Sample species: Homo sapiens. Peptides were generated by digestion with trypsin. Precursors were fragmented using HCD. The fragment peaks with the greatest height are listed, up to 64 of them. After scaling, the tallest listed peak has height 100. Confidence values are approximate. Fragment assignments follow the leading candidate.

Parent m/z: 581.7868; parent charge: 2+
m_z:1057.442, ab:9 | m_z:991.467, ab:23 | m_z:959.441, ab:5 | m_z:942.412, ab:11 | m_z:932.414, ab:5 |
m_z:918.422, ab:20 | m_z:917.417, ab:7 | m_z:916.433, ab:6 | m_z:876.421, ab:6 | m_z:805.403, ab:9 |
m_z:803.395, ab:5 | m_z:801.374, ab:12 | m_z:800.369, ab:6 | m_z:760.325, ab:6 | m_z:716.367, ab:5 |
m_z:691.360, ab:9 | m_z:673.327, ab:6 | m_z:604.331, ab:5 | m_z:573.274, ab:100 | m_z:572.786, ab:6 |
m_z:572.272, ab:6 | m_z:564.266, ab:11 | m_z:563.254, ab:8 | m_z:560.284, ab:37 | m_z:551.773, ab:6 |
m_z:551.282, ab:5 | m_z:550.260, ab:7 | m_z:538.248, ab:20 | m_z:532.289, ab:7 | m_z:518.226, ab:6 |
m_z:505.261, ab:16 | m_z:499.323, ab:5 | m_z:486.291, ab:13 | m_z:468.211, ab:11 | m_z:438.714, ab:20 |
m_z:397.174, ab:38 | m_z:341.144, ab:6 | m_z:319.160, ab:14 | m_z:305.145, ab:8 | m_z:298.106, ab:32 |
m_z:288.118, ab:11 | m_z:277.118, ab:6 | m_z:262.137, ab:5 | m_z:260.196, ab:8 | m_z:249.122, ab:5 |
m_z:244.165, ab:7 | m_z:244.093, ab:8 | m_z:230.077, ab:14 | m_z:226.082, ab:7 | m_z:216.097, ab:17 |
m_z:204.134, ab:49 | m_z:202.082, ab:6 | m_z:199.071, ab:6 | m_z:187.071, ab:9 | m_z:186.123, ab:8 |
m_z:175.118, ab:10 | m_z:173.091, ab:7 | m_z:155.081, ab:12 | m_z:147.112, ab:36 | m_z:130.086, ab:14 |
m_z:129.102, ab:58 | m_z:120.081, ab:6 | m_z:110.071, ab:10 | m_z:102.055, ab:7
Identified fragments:
147.112 → y1+
204.134 → y2+
319.160 → y3+
505.261 → y5+
604.331 → y6+
691.360 → y7+
805.403 → y8+
991.467 → y10+
959.441 → b9+
129.102 → y1-H2O+
130.086 → y1-NH3+
186.123 → y2-H2O+
916.433 → y9-H2O+
917.417 → y9-NH3+
341.144 → b3-NH3+
942.412 → b9-NH3+
572.786 → prec-H2O++
573.274 → prec-NH3++
102.055 → E immonium
Ranked matches: {"[+43.0058]-KGENSVSVDGK": "confident"}
PTMs: carbamylation on the N-terminus | Theoretical neutral mass: 1161.5626 Da | Mass error: -3.0 ppm | Share of listed intensity explained: 45% | Bonds covered: 8 of 10 | Source protein: AP-3 complex subunit delta-1 (AP3D1, O14617) | Protein positions: 1122-1132 | Organism: Homo sapiens